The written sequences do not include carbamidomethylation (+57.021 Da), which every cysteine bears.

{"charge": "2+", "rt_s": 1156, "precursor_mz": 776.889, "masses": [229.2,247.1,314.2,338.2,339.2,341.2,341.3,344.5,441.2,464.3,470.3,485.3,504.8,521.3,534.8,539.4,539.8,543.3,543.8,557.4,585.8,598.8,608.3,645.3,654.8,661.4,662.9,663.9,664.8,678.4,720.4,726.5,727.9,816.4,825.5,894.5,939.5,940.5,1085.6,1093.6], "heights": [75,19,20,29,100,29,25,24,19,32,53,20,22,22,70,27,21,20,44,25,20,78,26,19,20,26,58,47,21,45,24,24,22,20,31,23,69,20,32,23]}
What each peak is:
825.5	b8+
894.5	y8-H2O+
229.2	a3+
485.3	y4+ or b5+
534.8	y9++ or b10++
Possible identities:
- GQAEVRALENTVHE (25%)
Measured neutral mass: 1551.763 Da

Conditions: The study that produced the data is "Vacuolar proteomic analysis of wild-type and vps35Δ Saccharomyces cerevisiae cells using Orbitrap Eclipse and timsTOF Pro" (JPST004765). In terms of species, the sample is from Saccharomyces cerevisiae. Sample conditions: strain: BY4741; material: isolated vacuoles; genotype: wild type; time: stationary phase. The digestion used trypsin. Fragment tolerance: 0.5 m/z.